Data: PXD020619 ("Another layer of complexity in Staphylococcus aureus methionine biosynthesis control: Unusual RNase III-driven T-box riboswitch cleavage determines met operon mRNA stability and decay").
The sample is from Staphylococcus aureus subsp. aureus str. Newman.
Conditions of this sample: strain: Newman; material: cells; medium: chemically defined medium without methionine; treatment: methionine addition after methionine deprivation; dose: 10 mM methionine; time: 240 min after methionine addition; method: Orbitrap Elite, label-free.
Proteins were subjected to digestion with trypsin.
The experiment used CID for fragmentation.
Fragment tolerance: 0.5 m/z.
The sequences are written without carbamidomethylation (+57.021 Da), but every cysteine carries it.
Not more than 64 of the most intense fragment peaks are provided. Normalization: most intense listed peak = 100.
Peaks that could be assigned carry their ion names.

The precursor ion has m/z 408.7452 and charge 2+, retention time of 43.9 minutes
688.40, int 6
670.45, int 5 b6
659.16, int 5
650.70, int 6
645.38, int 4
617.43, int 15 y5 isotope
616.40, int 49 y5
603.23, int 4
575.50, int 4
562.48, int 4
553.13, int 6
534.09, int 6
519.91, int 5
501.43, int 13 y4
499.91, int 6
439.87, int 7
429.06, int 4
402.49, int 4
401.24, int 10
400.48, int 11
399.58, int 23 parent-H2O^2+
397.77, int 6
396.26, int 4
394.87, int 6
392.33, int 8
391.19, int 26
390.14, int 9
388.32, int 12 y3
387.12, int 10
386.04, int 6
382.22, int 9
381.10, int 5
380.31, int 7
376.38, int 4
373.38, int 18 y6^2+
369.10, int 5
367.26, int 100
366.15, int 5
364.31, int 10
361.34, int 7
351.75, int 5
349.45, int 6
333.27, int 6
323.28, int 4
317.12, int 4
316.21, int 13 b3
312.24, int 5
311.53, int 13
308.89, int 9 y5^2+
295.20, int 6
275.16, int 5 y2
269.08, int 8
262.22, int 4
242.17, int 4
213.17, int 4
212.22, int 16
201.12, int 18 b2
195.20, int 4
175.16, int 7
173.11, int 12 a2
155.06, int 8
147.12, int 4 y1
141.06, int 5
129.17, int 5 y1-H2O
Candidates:
1) AEDIIKK [98%]
Elemental formula: C36H65N9O12
Calculated mass: 815.4753 Da
Mass error: +0.7 ppm
Matched intensity: 32%